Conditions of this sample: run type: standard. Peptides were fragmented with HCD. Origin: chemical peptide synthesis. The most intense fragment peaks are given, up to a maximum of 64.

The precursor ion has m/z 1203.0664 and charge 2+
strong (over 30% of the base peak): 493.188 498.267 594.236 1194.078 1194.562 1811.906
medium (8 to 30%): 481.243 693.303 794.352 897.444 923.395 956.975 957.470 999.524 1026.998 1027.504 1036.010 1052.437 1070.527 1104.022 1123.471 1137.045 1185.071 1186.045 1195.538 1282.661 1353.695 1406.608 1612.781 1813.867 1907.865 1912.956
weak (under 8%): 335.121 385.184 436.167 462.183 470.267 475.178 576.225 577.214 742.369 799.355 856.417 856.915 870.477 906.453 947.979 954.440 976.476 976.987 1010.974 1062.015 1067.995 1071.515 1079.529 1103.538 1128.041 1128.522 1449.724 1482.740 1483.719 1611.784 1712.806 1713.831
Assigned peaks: {"335.121": "y3 +SDN", "436.167": "y4 +T", "493.188": "y5 +G", "594.236": "y6 +T", "693.303": "y7 +V", "794.352": "y8 +T", "923.395": "y9 +E", "1052.437": "y10 +E", "1123.471": "y11 +A", "1406.608": "y13 +PW", "1907.865": "y17", "954.440": "y17 2+", "1010.974": "y18 2+ +L", "1067.995": "y19 2+ +N", "385.184": "b4", "498.267": "b5 +L", "870.477": "b8 +PFK", "999.524": "b9 +E", "1282.661": "b11 +PW", "1353.695": "b12 +A", "1482.740": "b13 +E", "1611.784": "b14 +E", "1712.806": "b15 +T", "856.915": "b15 2+", "1811.906": "b16 +V", "906.453": "b16 2+", "1912.956": "b17 +T", "956.975": "b17 2+", "1036.010": "b19 2+ +GT", "1079.529": "b20 2+ +S", "1137.045": "b21 2+ +D", "475.178": "y5-H2O", "576.225": "y6-H2O", "577.214": "y6-NH3", "481.243": "b5-NH3", "897.444": "b16-H2O 2+", "947.979": "b17-H2O 2+", "976.476": "b18-H2O 2+", "1026.998": "b19-H2O 2+", "1027.504": "b19-NH3 2+", "1070.527": "b20-H2O 2+", "1128.041": "b21-H2O 2+", "1128.522": "b21-NH3 2+", "1194.562": "prec-NH3 2+", "957.470": "b17 2+ 13C", "1612.781": "b14 13C"}
Possible peptides:
1. AQANLPFKEPWAEETVTGTSDN: almost certain, 99%
Molecular formula: C105H157N27O38
Calculated mass: 2404.1183 Da